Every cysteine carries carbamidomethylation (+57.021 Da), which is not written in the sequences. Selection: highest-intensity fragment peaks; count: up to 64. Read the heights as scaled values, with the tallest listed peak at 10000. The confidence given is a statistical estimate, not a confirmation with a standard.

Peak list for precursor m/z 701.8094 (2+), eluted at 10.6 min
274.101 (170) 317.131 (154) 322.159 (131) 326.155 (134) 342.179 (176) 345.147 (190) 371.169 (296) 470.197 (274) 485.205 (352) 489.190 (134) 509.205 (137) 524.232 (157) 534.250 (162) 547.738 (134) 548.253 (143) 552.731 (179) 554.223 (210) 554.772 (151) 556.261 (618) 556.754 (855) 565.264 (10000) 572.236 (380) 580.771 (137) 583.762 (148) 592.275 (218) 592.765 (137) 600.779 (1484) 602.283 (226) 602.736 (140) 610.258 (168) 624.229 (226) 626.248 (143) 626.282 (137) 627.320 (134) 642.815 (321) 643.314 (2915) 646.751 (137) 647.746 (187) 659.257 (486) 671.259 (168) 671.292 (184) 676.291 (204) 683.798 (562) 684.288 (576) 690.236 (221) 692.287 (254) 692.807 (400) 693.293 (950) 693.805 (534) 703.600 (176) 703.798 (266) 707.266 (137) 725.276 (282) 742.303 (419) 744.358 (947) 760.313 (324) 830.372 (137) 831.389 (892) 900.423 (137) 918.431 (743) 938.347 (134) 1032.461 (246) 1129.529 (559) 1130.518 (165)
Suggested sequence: SDAPNSSTPNQER
Confidence in the match: secure, 99%
Bonds covered: 7 of 12 | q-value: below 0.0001 | Neutral mass: 1401.604 Da | Order not fixed by the main ion series: S1-D2, P9-R13
Annotation:
* 274.10 = b3
* 485.21 = b5
* 554.22 = b6-18
* 556.26 = y10-18^2
* 556.75 = y10-17^2
* 565.26 = y10^2
* 572.24 = b6
* 592.28 = y11-17^2
* 600.78 = y11^2
* 626.28 = y5-17
* 643.31 = y5
* 659.26 = b7
* 692.81 = p-18^2
* 693.29 = p-17^2
* 742.30 = b8-18
* 744.36 = y6
* 760.31 = b8
* 831.39 = y7
* 900.42 = y8-18
* 918.43 = y8
* 1032.46 = y9
* 1129.53 = y10

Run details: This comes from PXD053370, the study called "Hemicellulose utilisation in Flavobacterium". Source organism: Flavobacterium sp. F52. Conditions of this sample: strain: DSM2064 (UW101); material: whole cells; medium: minimal A medium with glucose. Protease: trypsin. Instrument: Orbitrap Fusion.